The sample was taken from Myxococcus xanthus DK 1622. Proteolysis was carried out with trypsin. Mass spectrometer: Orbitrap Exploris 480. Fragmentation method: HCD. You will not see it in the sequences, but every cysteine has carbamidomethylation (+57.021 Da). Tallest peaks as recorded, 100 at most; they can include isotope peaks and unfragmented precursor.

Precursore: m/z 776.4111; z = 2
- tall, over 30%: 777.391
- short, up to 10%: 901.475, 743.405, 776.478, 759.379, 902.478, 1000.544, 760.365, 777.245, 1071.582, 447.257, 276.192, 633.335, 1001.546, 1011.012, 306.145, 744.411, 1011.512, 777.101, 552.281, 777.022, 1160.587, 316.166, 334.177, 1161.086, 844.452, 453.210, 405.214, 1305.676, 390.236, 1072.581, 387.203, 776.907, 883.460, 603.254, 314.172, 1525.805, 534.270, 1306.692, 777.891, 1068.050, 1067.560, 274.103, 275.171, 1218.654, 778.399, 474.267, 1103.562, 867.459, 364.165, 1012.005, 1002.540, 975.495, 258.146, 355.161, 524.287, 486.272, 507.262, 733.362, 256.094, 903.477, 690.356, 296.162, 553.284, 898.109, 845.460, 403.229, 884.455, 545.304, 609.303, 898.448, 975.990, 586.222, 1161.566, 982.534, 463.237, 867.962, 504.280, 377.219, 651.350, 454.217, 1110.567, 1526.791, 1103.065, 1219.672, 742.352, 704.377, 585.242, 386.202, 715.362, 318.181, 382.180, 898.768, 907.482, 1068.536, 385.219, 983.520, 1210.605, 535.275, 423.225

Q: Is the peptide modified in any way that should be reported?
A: The answer is no.

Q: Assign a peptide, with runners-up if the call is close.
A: VFSFAVGTPTAAQQK (99%)

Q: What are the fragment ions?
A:
y9	901.48
y7	743.41
y9 isotope	902.48
y10	1000.54
y11	1071.58
b6-H2O	633.34
y10 isotope	1001.55
internal-SFA	306.15
y7 isotope	744.41
b5	552.28
b3-H2O	316.17
b3	334.18
y8	844.45
internal-FSFA	453.21
internal-SFAV	405.21
y13	1305.68
y11 isotope	1072.58
y9-H2O	883.46
b5-H2O	534.27
y2	275.17
y12	1218.65
y4	474.27
y10 2nd isotope	1002.54
y2-NH3	258.15
a5	524.29
y9 2nd isotope	903.48
b7-H2O	690.36
b5 isotope	553.28
y8 isotope	845.46
y3	403.23
y5	545.30
y10-H2O	982.53
b4-H2O	463.24
b6	651.35
internal-FSFA isotope	454.22
y3-NH3	386.20
internal-FAV	318.18
y3-H2O	385.22
y10-NH3	983.52
b5-H2O isotope	535.28
Probable second peptide in the scan: EALVDGTVDAIATDHAPHGVLDKQVEFEK [z=4] - b3 314.17, y3 423.23, y7 907.48, y13 1525.81